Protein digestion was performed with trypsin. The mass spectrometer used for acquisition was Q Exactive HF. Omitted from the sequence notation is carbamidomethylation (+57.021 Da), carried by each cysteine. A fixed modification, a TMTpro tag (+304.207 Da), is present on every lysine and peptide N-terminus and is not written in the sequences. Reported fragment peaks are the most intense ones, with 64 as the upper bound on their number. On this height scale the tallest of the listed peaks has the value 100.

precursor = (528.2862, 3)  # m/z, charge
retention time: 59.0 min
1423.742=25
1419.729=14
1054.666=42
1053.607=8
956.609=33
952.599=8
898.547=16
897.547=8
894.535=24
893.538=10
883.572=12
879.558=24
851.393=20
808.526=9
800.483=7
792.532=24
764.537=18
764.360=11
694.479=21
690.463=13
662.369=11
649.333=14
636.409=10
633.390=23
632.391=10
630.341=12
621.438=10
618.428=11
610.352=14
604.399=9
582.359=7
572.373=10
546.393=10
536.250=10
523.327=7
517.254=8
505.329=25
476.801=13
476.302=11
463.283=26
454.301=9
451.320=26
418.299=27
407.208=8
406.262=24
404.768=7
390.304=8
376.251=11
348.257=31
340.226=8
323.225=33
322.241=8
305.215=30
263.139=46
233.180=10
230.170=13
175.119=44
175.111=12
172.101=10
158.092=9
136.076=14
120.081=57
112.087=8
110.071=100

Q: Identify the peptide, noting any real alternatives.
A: TVQVSDLETMR
Est. probability: 99%

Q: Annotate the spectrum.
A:
* 112.09 = imm R-NH3
* 158.09 = y1-NH3+
* 175.12 = y1+
* 305.22 = tag ion
* 406.26 = b1+
* 407.21 = y3+
* 505.33 = b2+
* 536.25 = y4+
* 633.39 = b3+
* 649.33 = y5+
* 764.36 = y6+
* 851.39 = y7+

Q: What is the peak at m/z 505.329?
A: m/z: 505.329 | Ion: b2+ | Description: the first 2 residues (TV), charge 1+

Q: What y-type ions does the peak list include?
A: y1, y3, y4, y5, y6 and y7.

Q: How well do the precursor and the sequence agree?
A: The expected m/z is 528.2858, making the error +0.7 ppm.

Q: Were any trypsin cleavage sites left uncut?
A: Missed sites: 0.